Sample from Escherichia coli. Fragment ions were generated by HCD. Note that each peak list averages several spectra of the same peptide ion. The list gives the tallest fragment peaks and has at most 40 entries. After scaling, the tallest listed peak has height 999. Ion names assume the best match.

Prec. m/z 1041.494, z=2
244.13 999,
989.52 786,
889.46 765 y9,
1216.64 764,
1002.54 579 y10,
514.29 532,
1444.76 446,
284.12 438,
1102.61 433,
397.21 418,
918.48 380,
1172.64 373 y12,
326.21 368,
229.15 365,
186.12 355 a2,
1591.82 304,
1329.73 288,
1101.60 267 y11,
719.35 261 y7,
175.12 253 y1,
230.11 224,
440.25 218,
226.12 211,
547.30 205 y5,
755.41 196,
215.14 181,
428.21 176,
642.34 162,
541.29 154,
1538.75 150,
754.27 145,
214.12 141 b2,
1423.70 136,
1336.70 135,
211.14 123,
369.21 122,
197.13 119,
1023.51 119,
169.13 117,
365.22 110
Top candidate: NVDN[Deamidated]TDSYAVLGLGDVAMAR
Chance of being right: 0.80
Not ruled out: N[Deamidated]VDNTDSYAVLGLGDVAMAR (confidence 0.10)
These differ only in where the modification sits.
From protein: Cellulose synthase operon protein C (bcsC, P37650)
Protein positions: 379-398